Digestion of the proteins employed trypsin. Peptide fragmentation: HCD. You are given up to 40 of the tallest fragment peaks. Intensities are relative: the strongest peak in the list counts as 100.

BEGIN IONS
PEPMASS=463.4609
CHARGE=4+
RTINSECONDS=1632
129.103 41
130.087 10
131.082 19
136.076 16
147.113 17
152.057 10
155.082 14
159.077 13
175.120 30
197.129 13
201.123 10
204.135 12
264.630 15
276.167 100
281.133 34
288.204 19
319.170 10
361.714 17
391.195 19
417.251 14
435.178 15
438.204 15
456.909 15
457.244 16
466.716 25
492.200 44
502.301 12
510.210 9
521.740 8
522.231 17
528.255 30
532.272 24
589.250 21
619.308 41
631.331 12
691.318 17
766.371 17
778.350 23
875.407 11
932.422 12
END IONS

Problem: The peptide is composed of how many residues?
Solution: Length: 16 residues.

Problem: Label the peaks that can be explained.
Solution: 136.076 (imm. Y) | 155.082 (int(GP)) | 175.120 (y1) | 264.630 (y4++) | 276.167 (y2) | 391.195 (y3) | 435.178 (b3-H2O) | 438.204 (y7++) | 466.716 (y8++) | 492.200 (b4-H2O) | 510.210 (b4) | 521.740 (y9-H2O++) | 522.231 (y9-NH3++) | 528.255 (y4) | 589.250 (b5-H2O) | 691.318 (y5) | 778.350 (y6) | 875.407 (y7) | 932.422 (y8)

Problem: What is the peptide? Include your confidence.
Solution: EWHGPPSQGPSYHDTR
Estimated confidence: very strong

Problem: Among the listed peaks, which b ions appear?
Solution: b4.

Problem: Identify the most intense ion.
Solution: The peak at m/z 276.167 is the ion y2, which here means the last 2 residues (TR), charge 1+.

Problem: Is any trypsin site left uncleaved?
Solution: No, none.